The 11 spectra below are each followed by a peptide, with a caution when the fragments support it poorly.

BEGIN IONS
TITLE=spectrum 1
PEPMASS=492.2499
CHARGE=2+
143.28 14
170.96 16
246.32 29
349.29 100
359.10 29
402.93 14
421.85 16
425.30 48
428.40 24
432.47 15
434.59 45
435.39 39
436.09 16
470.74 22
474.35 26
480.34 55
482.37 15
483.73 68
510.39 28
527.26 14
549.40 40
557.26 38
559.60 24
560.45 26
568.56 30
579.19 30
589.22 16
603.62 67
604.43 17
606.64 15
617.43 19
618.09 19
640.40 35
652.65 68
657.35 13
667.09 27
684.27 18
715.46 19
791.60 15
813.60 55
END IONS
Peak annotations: 143.28 = a2, 246.32 = y2, 425.30 = b4, 483.73 = p-H2O(2+), 559.60 = y5, 640.40 = b7-H3PO4, 715.46 = y7-H3PO4, 791.60 = b8-H2O, 813.60 = y7
Peptide call: VASS(ph)SLLAR
How sure: 50%
Next best: VAS(ph)SSLLAR (30%); VASSS(ph)LLAR (10%)
Precursor neutral mass: 982.485 Da

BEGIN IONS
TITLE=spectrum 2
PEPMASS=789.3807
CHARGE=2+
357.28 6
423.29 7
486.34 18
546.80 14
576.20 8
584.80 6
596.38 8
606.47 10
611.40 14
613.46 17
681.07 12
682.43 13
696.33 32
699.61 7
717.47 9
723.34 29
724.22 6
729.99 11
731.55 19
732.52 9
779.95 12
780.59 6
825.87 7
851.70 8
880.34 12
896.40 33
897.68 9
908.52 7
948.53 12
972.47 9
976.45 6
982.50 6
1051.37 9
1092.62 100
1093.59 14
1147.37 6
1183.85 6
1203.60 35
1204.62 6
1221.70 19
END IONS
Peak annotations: 357.28 = b4, 486.34 = b5, 546.80 = y10(2+), 596.38 = y5, 611.40 = y11(2+), 682.43 = b7, 696.33 = y13(2+), 780.59 = p-H2O(2+), 896.40 = y8, 897.68 = y9-H3PO4, 982.50 = b10, 1092.62 = y10, 1093.59 = y10 iso1, 1203.60 = y11-H2O, 1221.70 = y11
Peptide call: SVAVEPVNVSS(ph)PQGK
How sure: 95%
Next best: none in contention
Precursor neutral mass: 1576.747 Da; Residues whose order the peaks leave open: S1-V2, A3-V4, P6-V7, N8-S10, S11-K15

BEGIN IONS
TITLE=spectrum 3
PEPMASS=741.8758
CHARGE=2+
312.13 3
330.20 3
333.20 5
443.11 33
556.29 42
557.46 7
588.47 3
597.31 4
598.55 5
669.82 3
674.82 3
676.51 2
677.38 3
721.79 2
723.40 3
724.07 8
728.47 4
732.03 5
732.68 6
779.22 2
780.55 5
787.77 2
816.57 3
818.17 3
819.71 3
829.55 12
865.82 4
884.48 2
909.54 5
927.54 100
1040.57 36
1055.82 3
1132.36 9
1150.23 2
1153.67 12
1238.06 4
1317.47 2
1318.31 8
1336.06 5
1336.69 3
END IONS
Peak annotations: 312.13 = b3-H2O, 330.20 = b3, 333.20 = y3, 443.11 = b4, 556.29 = b5, 557.46 = b5 iso1, 588.47 = y6-H3PO4, 677.38 = y13(2+), 829.55 = y9-H3PO4, 884.48 = b9, 909.54 = y9-H2O, 927.54 = y9, 1040.57 = y10, 1055.82 = y11-H3PO4, 1132.36 = b11-H2O, 1153.67 = y11
Peptide call: (ac)-STVLLPSGSS(ph)VSVK
How sure: 75%
Next best: (ac)-STVLLPSGS(ph)SVSVK (20%)
Precursor neutral mass: 1481.737 Da

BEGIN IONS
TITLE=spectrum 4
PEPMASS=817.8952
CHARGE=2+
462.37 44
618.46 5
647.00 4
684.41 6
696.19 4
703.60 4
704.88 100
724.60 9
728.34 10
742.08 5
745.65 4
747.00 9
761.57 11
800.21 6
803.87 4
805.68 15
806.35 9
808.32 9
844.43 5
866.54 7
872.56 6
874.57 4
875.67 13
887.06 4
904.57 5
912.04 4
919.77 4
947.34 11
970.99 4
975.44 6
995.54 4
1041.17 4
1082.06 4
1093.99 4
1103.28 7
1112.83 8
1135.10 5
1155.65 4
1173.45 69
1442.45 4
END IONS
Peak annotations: 462.37 = y4, 618.46 = y6, 704.88 = y13(2+), 761.57 = y14(2+), 844.43 = y8, 1155.65 = b11-H2O, 1173.45 = b11
Peptide call: (ac)-ALPGQTT(ph)PEGVPAFK
How sure: 55%
Next best: (ac)-ALPGQT(ph)TPEGVPAFK (35%)
Precursor neutral mass: 1633.776 Da

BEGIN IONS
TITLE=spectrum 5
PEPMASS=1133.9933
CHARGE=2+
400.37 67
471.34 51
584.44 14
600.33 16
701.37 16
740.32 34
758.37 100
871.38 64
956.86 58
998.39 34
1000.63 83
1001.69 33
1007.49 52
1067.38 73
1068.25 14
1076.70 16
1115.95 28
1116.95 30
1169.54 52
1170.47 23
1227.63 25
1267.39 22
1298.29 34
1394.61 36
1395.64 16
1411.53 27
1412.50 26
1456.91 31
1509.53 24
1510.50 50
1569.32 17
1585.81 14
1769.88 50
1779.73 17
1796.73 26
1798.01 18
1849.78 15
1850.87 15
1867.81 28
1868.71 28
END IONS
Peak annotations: 400.37 = y3, 471.34 = y4, 584.44 = b7-H3PO4, 600.33 = y5, 701.37 = y6, 758.37 = y7, 871.38 = y8, 1000.63 = y9, 1001.69 = y9 iso1, 1169.54 = b12-H3PO4, 1170.47 = b12-H3PO4 iso1, 1227.63 = y11, 1267.39 = b12, 1411.53 = b14-H3PO4, 1412.50 = b14-H3PO4 iso1, 1456.91 = y13, 1509.53 = b14, 1585.81 = y14, 1769.88 = b18-H3PO4, 1779.73 = b17-NH3, 1796.73 = b17, 1849.78 = b18-H2O, 1867.81 = b18, 1868.71 = b18 iso1
Peptide call: GVT(ph)AASDEDNNIELGTEAPQR
How sure: 99%
Next best: none in contention
Precursor neutral mass: 2265.972 Da; Residues whose order the peaks leave open: G1-D7, D9-N10, N11-I12, P19-R21

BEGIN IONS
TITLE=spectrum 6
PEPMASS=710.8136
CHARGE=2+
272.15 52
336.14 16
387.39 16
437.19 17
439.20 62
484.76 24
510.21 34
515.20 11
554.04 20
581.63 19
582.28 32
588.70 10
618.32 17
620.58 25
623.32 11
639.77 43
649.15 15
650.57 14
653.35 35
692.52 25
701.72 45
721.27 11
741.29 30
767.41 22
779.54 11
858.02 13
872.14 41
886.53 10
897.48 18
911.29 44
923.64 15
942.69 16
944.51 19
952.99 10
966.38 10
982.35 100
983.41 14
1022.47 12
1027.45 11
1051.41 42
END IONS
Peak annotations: 439.20 = b3, 510.21 = b4, 582.28 = b6-H3PO4, 701.72 = p-H2O(2+), 741.29 = y7, 767.41 = b7, 911.29 = y9, 982.35 = y10, 983.41 = y10 iso1, 1022.47 = b10
Peptide call: (ac)-T(ph)NTAAVSAPSHSR
How sure: 75%
Next best: (ac)-TNT(ph)AAVSAPSHSR (20%)
Precursor neutral mass: 1419.613 Da

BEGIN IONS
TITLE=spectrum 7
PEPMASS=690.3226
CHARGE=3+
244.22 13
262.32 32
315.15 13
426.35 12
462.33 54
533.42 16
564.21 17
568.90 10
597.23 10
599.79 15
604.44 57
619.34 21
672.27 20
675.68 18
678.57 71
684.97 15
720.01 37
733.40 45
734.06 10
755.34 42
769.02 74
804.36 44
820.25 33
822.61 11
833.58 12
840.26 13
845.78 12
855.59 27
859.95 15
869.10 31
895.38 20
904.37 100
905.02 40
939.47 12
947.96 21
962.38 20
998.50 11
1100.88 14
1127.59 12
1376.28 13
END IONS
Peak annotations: 244.22 = y2-H2O, 262.32 = y2, 462.33 = y4, 533.42 = y5, 564.21 = b12-H3PO4(2+), 604.44 = y6, 720.01 = b16-H3PO4(2+), 733.40 = b15(2+), 755.34 = b17-H3PO4(2+), 769.02 = b16(2+), 804.36 = b17(2+), 820.25 = b18-H3PO4(2+), 855.59 = b19-H3PO4(2+), 859.95 = b18-H2O(2+), 869.10 = b18(2+), 904.37 = b19(2+), 947.96 = b20(2+)
Peptide call: S(ph)ATAQTAEELAAAVAAAEASR
How sure: 45%
Next best: SATAQT(ph)AEELAAAVAAAEASR (25%); SAT(ph)AQTAEELAAAVAAAEASR (20%)
Precursor neutral mass: 2067.946 Da

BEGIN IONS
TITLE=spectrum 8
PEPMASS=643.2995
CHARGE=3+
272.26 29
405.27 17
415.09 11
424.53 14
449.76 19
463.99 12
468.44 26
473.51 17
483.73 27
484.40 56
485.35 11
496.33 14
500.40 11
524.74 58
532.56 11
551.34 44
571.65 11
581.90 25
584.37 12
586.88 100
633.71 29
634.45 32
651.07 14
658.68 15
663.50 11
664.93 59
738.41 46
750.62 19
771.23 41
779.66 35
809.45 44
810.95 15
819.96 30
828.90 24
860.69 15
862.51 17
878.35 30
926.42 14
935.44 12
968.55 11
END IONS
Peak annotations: 272.26 = y2, 405.27 = y7(2+), 468.44 = b12(2+), 484.40 = y4, 485.35 = y4 iso1, 524.74 = b13(2+), 586.88 = b15-H2O(2+), 738.41 = y6, 771.23 = b18(2+), 809.45 = y7, 819.96 = b19-H2O(2+), 828.90 = b19(2+) or b20-H3PO4(2+), 935.44 = b12
Peptide call: TPGPGTGPGGVGLAASS(ph)PDPR
How sure: 85%
Next best: TPGPGTGPGGVGLAAS(ph)SPDPR (5%)
Precursor neutral mass: 1926.877 Da; Residues whose order the peaks leave open: T1-G12, S16-S17, P20-R21

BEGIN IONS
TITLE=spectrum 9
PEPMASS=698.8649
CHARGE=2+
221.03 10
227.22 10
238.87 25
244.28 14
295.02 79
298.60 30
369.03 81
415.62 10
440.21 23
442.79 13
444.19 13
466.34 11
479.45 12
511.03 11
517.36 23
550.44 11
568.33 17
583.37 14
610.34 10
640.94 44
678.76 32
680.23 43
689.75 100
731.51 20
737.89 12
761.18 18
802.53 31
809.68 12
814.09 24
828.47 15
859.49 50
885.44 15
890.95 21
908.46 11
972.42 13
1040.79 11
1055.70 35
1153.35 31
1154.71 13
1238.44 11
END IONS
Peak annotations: 227.22 = y2-NH3, 244.28 = y2, 440.21 = b5-H3PO4, 568.33 = b7-H3PO4, 689.75 = p-H2O(2+), 731.51 = y7, 802.53 = y8, 828.47 = b9-H3PO4, 859.49 = y9, 885.44 = b10-H3PO4, 908.46 = b9-H2O, 972.42 = y10, 1055.70 = b12-H3PO4, 1153.35 = b12, 1238.44 = y12
Peptide call: GTVS(ph)LGALFGGLPK
How sure: 60%
Next best: GT(ph)VSLGALFGGLPK (40%)
Precursor neutral mass: 1395.715 Da

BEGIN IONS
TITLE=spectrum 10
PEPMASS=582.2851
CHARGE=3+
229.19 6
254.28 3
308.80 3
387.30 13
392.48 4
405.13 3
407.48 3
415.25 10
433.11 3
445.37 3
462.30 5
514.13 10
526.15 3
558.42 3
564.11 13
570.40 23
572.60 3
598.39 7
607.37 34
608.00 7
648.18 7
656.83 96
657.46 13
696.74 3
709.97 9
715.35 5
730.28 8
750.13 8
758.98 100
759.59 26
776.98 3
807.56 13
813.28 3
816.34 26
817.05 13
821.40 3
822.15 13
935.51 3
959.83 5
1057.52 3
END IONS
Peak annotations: 229.19 = b2, 415.25 = b4-H2O, 433.11 = b4, 514.13 = b5-H2O, 558.42 = y9-H3PO4(2+), 598.39 = y9-H2O(2+), 607.37 = y9(2+), 656.83 = y10(2+), 709.97 = y12-H3PO4(2+), 715.35 = y6-H3PO4, 730.28 = y11(2+), 758.98 = y12(2+), 776.98 = b13-H2O(2+), 807.56 = y13-H2O(2+), 813.28 = y6, 816.34 = y13(2+), 1057.52 = y8
Peptide call: IDGFVRPFTES(ph)QLR
How sure: 55%
Next best: IDGFVRPFT(ph)ESQLR (45%)
Precursor neutral mass: 1743.833 Da

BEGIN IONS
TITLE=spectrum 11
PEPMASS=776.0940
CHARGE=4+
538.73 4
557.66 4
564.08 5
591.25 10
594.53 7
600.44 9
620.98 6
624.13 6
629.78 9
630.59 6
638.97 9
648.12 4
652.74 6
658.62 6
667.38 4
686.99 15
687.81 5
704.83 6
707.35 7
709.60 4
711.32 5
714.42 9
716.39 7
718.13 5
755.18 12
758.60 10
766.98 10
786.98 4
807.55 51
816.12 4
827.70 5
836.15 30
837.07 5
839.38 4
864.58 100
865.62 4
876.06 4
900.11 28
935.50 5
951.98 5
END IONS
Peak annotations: 600.44 = y18(3+), 638.97 = b14-H3PO4(2+), 667.38 = b15-H3PO4(2+), 686.99 = y12(2+), 711.32 = b6, 755.18 = y24(3+), 807.55 = y15(2+), 836.15 = y16(2+), 839.38 = b7, 864.58 = y17(2+), 900.11 = y18(2+)
Peptide call: FTPTS(ph)PKPPAGAAAGGPSGFGAVHPY(ph)GSSDR
How sure: 25%
Next best: FTPTS(ph)PKPPAGAAAGGPSGFGAVHPYGSS(ph)DR (15%); FT(ph)PTSPKPPAGAAAGGPSGFGAVHPY(ph)GSSDR (15%); FTPTS(ph)PKPPAGAAAGGPSGFGAVHPYGS(ph)SDR (15%)
Precursor neutral mass: 3100.347 Da

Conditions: The study asks which phosphorylation events depend on the kinase TAR1 in Chlamydomonas reinhardtii under photoautotrophic nitrogen-deficient conditions with air containing 5% CO2. Wild type, the tar1-1 mutant and a third line (C1, probably a complemented line) were sampled at 0, 0.5 and 6 h, with four replicates each, for phosphoproteomics. The digestion used trypsin. Measured on LTQ Orbitrap. Fragment m/z values are accurate only to about 0.5.